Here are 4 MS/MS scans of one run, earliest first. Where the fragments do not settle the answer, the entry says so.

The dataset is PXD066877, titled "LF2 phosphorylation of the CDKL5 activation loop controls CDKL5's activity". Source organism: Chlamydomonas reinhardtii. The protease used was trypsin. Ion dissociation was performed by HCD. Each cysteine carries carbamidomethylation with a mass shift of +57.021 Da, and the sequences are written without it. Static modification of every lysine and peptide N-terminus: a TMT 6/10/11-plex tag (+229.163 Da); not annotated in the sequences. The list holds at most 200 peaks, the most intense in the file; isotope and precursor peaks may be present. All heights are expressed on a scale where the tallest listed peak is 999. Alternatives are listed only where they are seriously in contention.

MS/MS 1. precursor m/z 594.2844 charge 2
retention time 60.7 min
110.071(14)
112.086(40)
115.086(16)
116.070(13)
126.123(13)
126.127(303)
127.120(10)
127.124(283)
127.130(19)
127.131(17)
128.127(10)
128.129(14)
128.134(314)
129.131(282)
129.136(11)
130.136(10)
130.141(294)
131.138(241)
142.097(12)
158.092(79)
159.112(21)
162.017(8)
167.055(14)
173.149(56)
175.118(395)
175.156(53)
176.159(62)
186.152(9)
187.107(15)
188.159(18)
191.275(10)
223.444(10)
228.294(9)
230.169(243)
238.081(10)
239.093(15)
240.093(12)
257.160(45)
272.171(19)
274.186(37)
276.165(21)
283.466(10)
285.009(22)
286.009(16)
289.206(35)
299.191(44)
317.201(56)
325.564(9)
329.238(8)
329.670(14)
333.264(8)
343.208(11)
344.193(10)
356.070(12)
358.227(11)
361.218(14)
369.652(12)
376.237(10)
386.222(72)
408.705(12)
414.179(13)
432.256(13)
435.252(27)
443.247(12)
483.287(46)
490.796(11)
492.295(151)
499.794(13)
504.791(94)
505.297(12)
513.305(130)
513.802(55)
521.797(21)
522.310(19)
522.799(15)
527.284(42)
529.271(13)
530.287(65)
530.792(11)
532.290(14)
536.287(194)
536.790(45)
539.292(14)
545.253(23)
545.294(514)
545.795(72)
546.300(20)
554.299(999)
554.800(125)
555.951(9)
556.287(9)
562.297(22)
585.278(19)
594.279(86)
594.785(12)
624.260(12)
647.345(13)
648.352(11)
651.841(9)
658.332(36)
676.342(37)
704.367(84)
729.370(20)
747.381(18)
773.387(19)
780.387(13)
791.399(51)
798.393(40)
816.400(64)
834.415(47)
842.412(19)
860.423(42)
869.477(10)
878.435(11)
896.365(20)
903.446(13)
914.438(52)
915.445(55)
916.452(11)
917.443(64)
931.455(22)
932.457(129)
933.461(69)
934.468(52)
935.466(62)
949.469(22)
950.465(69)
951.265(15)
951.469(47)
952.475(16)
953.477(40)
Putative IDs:
#1 S(ph)SGTNASVR, probability 0.75
#2 SS(ph)GTNASVR, probability 0.25
Assigned peaks (best match):
m/z 112.09: R-NH3 immonium
m/z 126.12: reporter ion
m/z 126.13: reporter ion
m/z 127.12: reporter ion
m/z 127.12: reporter ion
m/z 127.13: reporter ion
m/z 127.13: reporter ion
m/z 128.13: reporter ion
m/z 128.13: reporter ion
m/z 128.13: reporter ion
m/z 129.13: reporter ion
m/z 129.14: reporter ion
m/z 130.14: reporter ion
m/z 130.14: reporter ion
m/z 131.14: reporter ion
m/z 158.09: y1-NH3
m/z 175.12: y1
m/z 230.17: cleaved tag
m/z 257.16: y2-NH3
m/z 274.19: y2
m/z 343.21: y3-H2O
m/z 344.19: y3-NH3
m/z 361.22: y3
m/z 386.22: b2-H3PO4
m/z 432.26: y4
m/z 443.25: b3-H3PO4
m/z 529.27: y5-NH3
m/z 545.29: prec-H3PO4²⁺
m/z 545.80: prec-H3PO4²⁺ iso1
m/z 546.30: prec-H3PO4²⁺ iso2
m/z 585.28: prec-H2O²⁺
m/z 594.28: prec²⁺
m/z 594.79: prec²⁺ iso1
m/z 624.26: b4-H2O
m/z 647.35: y6
m/z 648.35: y6 iso1
m/z 658.33: b5-H3PO4
m/z 704.37: y7
m/z 729.37: b6-H3PO4
m/z 773.39: y8-H2O
m/z 791.40: y8
m/z 816.40: b7-H3PO4
m/z 896.37: b7-H2O

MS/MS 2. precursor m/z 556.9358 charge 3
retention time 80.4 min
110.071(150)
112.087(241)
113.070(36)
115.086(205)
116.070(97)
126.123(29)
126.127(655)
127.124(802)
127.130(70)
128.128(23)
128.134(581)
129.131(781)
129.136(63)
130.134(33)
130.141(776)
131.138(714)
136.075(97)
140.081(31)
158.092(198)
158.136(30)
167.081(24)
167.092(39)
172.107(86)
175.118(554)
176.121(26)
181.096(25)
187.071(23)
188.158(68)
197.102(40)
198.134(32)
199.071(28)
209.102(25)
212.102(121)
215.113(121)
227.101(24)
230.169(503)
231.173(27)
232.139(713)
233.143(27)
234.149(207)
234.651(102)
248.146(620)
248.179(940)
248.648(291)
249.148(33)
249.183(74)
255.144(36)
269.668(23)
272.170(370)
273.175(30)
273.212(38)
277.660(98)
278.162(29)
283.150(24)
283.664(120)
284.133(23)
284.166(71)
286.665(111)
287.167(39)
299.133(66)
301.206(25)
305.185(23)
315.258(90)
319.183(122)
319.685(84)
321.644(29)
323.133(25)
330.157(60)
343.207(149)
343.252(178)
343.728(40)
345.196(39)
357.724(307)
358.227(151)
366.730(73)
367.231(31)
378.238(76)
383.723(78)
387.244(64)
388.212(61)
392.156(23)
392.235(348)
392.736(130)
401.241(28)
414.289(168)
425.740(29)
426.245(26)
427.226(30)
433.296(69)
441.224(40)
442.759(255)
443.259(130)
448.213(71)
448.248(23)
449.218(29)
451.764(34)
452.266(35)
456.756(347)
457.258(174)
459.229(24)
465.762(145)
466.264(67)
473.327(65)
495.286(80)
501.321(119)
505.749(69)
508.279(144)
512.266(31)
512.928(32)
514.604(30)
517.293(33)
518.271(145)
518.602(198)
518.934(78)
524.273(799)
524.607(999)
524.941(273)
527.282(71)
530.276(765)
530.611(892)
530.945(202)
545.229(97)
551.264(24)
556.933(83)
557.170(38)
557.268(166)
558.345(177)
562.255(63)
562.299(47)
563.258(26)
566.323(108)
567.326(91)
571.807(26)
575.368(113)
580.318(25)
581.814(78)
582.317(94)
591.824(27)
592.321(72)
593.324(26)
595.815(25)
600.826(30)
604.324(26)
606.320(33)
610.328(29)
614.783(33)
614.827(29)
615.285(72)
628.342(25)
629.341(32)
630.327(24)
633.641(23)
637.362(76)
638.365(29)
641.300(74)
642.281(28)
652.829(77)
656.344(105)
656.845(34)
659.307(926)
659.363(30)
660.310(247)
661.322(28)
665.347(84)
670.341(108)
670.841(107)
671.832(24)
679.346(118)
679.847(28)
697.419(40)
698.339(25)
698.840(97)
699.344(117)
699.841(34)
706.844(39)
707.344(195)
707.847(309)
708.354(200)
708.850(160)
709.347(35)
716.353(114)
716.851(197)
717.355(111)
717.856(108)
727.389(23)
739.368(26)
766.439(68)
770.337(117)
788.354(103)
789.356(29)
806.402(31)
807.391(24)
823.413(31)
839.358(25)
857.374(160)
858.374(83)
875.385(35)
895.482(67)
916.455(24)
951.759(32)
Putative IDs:
#1 LASGRS(ph)EPNSEGR, probability 0.99
Assigned peaks:
m/z 112.09: R-NH3 immonium
m/z 126.12: reporter ion
m/z 126.13: reporter ion
m/z 127.12: reporter ion
m/z 127.13: reporter ion
m/z 128.13: reporter ion
m/z 128.13: reporter ion
m/z 129.13: reporter ion
m/z 129.14: reporter ion
m/z 130.13: reporter ion
m/z 130.14: reporter ion
m/z 131.14: reporter ion
m/z 158.09: y1-NH3
m/z 175.12: y1
m/z 176.12: y1 iso1
m/z 181.10: y3²⁺
m/z 215.11: y2-NH3
m/z 230.17: cleaved tag
m/z 231.17: cleaved tag iso1
m/z 232.14: y2
m/z 233.14: y2 iso1
m/z 299.13: int. PNS
m/z 315.26: a1
m/z 321.64: y6-NH3²⁺
m/z 330.16: y6²⁺
m/z 343.25: b1
m/z 357.72: b5²⁺
m/z 358.23: b5²⁺ iso1
m/z 392.24: b6-H3PO4²⁺
m/z 392.74: b6-H3PO4²⁺ iso1
m/z 414.29: b2
m/z 441.22: b6²⁺
m/z 448.21: y4
m/z 449.22: y4 iso1
m/z 456.76: b7-H3PO4²⁺
m/z 457.26: b7-H3PO4²⁺ iso1
m/z 473.33: a3
m/z 501.32: b3
m/z 505.75: b7²⁺
m/z 524.27: prec-H3PO4³⁺
m/z 524.61: prec-H3PO4³⁺ iso1
m/z 524.94: prec-H3PO4³⁺ iso2
m/z 545.23: y5-NH3
m/z 556.93: prec³⁺
m/z 557.27: prec³⁺ iso1
m/z 562.26: y5
m/z 562.30: b9-H3PO4²⁺
m/z 563.26: y5 iso1
m/z 614.78: y12-H3PO4²⁺
m/z 641.30: y6-H2O
m/z 642.28: y6-NH3
m/z 659.31: y6
m/z 660.31: y6 iso1
m/z 670.34: b11-H3PO4²⁺
m/z 670.84: b11-H3PO4²⁺ iso1
m/z 697.42: b5-NH3
m/z 770.34: y7-H2O
m/z 788.35: y7
m/z 789.36: y7 iso1
m/z 857.37: y8-H3PO4
m/z 858.37: y8-H3PO4 iso1

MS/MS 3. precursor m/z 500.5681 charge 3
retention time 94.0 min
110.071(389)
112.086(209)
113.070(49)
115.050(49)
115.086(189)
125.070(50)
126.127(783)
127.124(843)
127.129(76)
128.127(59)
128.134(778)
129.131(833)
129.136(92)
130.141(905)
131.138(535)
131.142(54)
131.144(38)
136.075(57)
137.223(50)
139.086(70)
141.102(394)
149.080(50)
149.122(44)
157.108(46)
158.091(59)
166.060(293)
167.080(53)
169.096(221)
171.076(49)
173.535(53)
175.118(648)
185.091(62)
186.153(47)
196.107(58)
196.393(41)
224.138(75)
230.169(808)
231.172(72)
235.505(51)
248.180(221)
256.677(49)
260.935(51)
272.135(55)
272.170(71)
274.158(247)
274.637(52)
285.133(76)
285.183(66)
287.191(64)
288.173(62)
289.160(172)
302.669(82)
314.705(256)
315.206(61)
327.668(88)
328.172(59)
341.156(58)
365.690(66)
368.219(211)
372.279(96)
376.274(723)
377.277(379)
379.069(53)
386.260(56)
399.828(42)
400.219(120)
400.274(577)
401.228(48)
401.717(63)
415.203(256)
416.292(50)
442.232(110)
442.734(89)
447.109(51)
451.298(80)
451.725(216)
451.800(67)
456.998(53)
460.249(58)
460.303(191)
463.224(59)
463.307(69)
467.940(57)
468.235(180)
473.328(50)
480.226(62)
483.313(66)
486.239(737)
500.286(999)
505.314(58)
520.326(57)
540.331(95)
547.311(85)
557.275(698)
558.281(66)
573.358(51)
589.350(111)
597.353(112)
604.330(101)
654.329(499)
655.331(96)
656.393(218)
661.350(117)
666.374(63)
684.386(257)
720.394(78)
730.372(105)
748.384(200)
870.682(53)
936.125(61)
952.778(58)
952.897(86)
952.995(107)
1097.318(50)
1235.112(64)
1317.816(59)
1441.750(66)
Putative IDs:
#1 GLM(ox)GGSPAAGS(ph)NR, probability 0.99
Assigned peaks:
m/z 112.09: R-NH3 immonium
m/z 126.13: reporter ion
m/z 127.12: reporter ion
m/z 127.13: reporter ion
m/z 128.13: reporter ion
m/z 128.13: reporter ion
m/z 129.13: reporter ion
m/z 129.14: reporter ion
m/z 130.14: reporter ion
m/z 131.14: reporter ion
m/z 131.14: reporter ion
m/z 131.14: reporter ion
m/z 157.11: y1-H2O
m/z 158.09: y1-NH3
m/z 175.12: y1
m/z 230.17: cleaved tag
m/z 231.17: cleaved tag iso1
m/z 272.14: y2-NH3
m/z 287.19: b1
m/z 289.16: y2
m/z 327.67: y7-H3PO4²⁺
m/z 328.17: y7-H3PO4²⁺ iso1
m/z 372.28: a2
m/z 400.27: b2
m/z 415.20: y4-H3PO4
m/z 483.31: b3-CH4SO
m/z 486.24: y5-H3PO4
m/z 540.33: b4-CH4SO
m/z 547.31: b3
m/z 557.28: y6-H3PO4
m/z 558.28: y6-H3PO4 iso1
m/z 597.35: b5-CH4SO
m/z 604.33: b4
m/z 654.33: y7-H3PO4
m/z 655.33: y7-H3PO4 iso1
m/z 661.35: b5
m/z 684.39: b6-CH4SO
m/z 730.37: b6-H2O
m/z 748.38: b6

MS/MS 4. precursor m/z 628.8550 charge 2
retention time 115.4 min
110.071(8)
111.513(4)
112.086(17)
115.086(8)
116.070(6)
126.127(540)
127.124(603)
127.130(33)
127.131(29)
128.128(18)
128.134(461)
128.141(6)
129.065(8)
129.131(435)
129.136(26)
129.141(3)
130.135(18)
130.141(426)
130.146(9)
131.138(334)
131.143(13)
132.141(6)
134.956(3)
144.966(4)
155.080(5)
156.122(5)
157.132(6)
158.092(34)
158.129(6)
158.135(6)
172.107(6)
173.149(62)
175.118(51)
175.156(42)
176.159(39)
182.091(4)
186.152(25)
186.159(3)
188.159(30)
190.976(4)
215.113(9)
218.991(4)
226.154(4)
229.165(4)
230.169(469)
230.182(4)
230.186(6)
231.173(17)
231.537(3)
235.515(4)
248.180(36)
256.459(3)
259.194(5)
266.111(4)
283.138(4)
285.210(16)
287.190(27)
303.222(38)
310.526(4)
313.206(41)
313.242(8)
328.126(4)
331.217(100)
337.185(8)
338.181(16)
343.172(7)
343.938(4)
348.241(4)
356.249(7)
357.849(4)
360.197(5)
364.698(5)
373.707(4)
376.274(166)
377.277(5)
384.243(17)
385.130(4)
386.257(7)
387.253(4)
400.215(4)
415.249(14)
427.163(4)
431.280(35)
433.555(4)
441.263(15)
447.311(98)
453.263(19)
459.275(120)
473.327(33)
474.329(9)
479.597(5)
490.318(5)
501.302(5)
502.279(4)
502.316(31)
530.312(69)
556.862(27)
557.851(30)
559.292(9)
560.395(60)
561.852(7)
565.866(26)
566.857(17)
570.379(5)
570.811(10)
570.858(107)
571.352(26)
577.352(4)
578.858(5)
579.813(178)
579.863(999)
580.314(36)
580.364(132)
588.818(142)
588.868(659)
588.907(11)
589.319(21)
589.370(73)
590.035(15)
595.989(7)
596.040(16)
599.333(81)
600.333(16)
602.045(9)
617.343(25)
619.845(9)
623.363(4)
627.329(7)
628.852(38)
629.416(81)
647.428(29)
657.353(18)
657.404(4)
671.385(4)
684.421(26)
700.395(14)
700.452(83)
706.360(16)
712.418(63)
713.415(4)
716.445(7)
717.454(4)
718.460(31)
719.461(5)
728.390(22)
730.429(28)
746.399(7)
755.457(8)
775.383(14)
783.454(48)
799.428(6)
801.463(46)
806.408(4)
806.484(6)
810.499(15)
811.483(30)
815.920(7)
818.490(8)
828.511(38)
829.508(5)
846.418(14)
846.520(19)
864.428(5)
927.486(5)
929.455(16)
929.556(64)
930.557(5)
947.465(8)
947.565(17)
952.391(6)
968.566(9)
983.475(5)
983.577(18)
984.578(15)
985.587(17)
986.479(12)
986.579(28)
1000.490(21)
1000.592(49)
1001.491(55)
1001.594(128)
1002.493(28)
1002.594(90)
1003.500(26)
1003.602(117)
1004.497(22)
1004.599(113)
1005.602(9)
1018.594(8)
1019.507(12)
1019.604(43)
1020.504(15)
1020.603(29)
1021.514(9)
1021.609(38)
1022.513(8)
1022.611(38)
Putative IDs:
#1 TQAS(ph)LAK, probability 0.99
Assigned peaks:
m/z 126.13: reporter ion
m/z 127.12: reporter ion
m/z 127.13: reporter ion
m/z 127.13: reporter ion
m/z 128.13: reporter ion
m/z 128.13: reporter ion
m/z 128.14: reporter ion
m/z 129.13: reporter ion
m/z 129.14: reporter ion
m/z 129.14: reporter ion
m/z 130.14: reporter ion
m/z 130.14: reporter ion
m/z 130.15: reporter ion
m/z 131.14: reporter ion
m/z 131.14: reporter ion
m/z 132.14: reporter ion iso1
m/z 230.17: cleaved tag
m/z 231.17: cleaved tag iso1
m/z 303.22: a1
m/z 331.22: b1
m/z 376.27: y1
m/z 377.28: y1 iso1
m/z 431.28: a2
m/z 441.26: b2-H2O
m/z 447.31: y2
m/z 459.28: b2
m/z 502.32: a3
m/z 530.31: b3
m/z 560.40: y3
m/z 579.86: prec-H3PO4²⁺
m/z 580.36: prec-H3PO4²⁺ iso1
m/z 599.33: b4-H3PO4
m/z 600.33: b4-H3PO4 iso1
m/z 619.85: prec-H2O²⁺
m/z 628.85: prec²⁺
m/z 700.45: y5-H3PO4
m/z 712.42: b5-H3PO4
m/z 713.42: b5-H3PO4 iso1
m/z 783.45: b6-H3PO4
m/z 828.51: y6-H3PO4
m/z 829.51: y6-H3PO4 iso1